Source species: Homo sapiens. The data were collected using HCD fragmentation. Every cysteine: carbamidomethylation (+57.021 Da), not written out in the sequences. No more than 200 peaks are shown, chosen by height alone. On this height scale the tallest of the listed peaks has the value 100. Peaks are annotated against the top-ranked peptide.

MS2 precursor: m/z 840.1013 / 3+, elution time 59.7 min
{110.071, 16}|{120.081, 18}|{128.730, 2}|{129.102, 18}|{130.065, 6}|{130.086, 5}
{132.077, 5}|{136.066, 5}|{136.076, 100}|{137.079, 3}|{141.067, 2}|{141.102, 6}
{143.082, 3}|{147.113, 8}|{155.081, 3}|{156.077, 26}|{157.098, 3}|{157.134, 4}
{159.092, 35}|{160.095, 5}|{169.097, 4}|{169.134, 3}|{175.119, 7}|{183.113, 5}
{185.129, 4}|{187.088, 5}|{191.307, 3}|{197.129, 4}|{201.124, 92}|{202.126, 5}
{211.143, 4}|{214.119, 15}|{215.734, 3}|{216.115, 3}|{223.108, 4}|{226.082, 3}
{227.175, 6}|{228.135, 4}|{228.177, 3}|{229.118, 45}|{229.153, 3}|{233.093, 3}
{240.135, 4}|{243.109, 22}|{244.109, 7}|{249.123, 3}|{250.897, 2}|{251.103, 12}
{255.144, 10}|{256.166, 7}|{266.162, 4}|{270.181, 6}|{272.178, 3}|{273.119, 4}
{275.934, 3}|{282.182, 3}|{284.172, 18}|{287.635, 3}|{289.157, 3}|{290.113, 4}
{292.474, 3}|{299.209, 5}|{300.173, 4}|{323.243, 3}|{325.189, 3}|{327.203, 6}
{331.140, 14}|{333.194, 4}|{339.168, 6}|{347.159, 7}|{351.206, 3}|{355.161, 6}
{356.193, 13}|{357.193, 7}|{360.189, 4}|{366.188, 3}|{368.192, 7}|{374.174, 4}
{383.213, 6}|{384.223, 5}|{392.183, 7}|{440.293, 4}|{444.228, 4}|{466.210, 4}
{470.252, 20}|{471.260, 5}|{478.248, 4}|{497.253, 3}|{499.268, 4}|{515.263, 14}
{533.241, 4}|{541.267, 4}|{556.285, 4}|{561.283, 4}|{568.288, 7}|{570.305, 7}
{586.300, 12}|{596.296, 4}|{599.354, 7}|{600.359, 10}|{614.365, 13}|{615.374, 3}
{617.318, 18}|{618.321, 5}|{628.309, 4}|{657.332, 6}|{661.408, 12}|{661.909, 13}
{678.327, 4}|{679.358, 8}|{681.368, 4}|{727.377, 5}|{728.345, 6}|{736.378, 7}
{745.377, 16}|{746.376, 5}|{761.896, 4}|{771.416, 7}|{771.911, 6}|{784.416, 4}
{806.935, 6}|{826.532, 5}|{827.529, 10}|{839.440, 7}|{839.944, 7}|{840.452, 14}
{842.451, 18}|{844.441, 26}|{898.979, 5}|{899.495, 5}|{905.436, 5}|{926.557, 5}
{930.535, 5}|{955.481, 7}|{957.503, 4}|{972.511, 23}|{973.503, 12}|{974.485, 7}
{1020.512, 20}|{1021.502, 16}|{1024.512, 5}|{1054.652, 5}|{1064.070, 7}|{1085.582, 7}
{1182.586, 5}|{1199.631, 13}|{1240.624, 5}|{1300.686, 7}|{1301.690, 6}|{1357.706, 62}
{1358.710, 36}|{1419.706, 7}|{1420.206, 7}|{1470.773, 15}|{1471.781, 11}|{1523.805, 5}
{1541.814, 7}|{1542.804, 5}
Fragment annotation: y1 = 147.113, y2 = 284.172, y3 = 470.252, y4 = 617.318, y5 = 745.377, y6 = 844.441, y7 = 972.511, y8 = 1085.582, y9 = 1199.631, y10 = 1300.686, y11 = 1357.706, y11^2 = 679.358, y12 = 1470.773, y13 = 1541.814, y13^2 = 771.416, y14^2 = 806.935, y15^2 = 842.451, y19^2 = 1064.070, b2 = 229.118, b3 = 392.183, y1-H2O = 129.102, y1-NH3 = 130.086, y2-H2O = 266.162, y5-NH3 = 728.345, y7-NH3 = 955.481, y7-NH3^2 = 478.248, y12-NH3^2 = 727.377, y13-H2O = 1523.805, b3-H2O = 374.174, a2 = 201.124, int(AA) = 143.082, int(LA-CO) = 157.134, int(LA) = 185.129, int(AAA) = 214.119, int(GW-CO) = 216.115, int(YS-CO) = 223.108, int(NL) = 228.135, int(YS-H2O) = 233.093, int(GW) = 244.109, int(YS) = 251.103, int(LAA) = 256.166, int(WL-CO) = 272.178, int(GTN) = 273.119, int(WL) = 300.173, int(LAAA) = 327.203, int(SGW) = 331.140, int(NLQ) = 356.193, int(GWL) = 357.193, int(SGWL) = 444.228, int(VQFW) = 561.283, imm H = 110.071, imm F = 120.081, imm Y = 136.076, imm W = 159.092, imm Y iso1 = 137.079, imm W iso1 = 160.095, a2 iso1 = 202.126, y4 iso1 = 618.321, y5 iso1 = 746.376, y13^2 iso1 = 771.911, y10 iso1 = 1301.690, y11 iso1 = 1358.710, y12 iso1 = 1471.781
Sequence: DLYSGWLAAALGTNLQVQFWHK (confidence 99%)
Modified residues: none | Molecular formula: C119H172N30O31 | Theoretical neutral mass: 2517.2805 Da | Precursor mass error: +0.6 ppm | Backbone bonds with an ion: 17 of 21 | From protein: Deoxyribonuclease-2-alpha (DNASE2, O00115) | Protein positions: 237-258 | Protein's organism: Homo sapiens | Measured neutral mass: 2517.282 Da | Order not fixed by the main ion series: D1-L2, S4-L7